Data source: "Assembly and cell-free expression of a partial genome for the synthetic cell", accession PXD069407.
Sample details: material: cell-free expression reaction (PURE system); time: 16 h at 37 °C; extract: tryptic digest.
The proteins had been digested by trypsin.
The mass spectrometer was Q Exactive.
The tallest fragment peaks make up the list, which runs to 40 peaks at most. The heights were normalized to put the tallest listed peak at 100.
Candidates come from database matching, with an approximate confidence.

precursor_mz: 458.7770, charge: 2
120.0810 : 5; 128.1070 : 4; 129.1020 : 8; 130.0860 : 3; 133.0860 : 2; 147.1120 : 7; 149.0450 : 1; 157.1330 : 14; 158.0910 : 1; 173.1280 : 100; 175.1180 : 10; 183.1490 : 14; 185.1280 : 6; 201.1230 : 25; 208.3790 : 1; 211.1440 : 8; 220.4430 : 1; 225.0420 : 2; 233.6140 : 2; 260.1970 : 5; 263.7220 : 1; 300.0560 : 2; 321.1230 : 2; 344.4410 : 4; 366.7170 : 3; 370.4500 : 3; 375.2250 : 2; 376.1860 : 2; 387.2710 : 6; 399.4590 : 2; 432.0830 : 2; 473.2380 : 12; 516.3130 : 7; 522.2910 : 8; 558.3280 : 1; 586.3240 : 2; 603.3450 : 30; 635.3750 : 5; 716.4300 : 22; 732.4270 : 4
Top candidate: SILSELVR
Estimated confidence: very strong, 99%
Next best: none found
Theoretical neutral mass: 915.5389 Da
Precursor mass error: +0.6 ppm
Matched intensity: 60%
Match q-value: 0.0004
From protein: Large ribosomal subunit protein uL4 (rplD, P60725)
Measured neutral mass: 915.539 Da
Order taken from the database: S1-I2, L6-V7
Identified fragments: 158.0910 = y1-NH3, 173.1280 = a2, 175.1180 = y1, 201.1230 = b2, 387.2710 = y3, 516.3130 = y4, 586.3240 = y5-NH3, 603.3450 = y5, 716.4300 = y6